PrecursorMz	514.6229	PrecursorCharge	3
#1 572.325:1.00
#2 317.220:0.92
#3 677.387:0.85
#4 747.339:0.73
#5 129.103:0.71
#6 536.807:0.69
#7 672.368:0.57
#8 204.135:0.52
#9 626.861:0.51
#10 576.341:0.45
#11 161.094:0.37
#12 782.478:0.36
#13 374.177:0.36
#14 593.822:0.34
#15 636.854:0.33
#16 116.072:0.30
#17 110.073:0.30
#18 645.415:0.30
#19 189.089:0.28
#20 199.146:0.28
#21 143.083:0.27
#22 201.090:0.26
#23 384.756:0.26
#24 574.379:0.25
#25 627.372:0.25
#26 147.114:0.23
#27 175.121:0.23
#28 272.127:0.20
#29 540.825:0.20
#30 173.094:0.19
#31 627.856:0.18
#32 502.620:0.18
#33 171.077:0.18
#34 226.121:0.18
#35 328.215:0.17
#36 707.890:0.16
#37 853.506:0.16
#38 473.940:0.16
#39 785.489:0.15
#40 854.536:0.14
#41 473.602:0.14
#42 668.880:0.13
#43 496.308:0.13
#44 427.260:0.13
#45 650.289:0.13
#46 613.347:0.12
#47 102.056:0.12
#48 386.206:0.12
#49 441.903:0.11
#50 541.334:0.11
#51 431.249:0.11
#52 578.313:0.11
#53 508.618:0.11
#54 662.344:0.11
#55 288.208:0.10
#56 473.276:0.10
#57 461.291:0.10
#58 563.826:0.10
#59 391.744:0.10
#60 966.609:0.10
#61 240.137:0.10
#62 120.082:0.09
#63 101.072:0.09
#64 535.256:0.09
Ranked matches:
#1 STTTANLAHALSARK (confident)
Chemical formula: C64H112N22O22; Mass error: +9.5 ppm; Backbone bonds with an ion: 11 of 14; Neutral mass: 1540.847 Da
Peak identities: 147.114 (y1+); 461.291 (y4+); 574.379 (y5+); 645.415 (y6+); 782.478 (y7+); 391.744 (y7++); 853.506 (y8+); 427.260 (y8++); 966.609 (y9+); 540.825 (y10++); 576.341 (y11++); 626.861 (y12++); 677.387 (y13++); 189.089 (b2+); 129.103 (y1-H2O+); 668.880 (y13-NH3++); 171.077 (b2-H2O+); 272.127 (b3-H2O+); 161.094 (a2+); 508.618 (p-H2O+++); 110.073 (immonium H)

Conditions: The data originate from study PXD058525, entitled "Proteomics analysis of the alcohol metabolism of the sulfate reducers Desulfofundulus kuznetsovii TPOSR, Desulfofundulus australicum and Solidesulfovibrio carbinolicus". Experimental condition: material: cells; genotype: wild type; treatment: electron donor: ethanol; dose: 20 mM; medium: sulfate basal medium with cobalt and vitamin B12; time: mid-exponential phase. The proteins underwent trypsin digestion. Fragmentation by HCD; spectra measured on Orbitrap Exploris 480.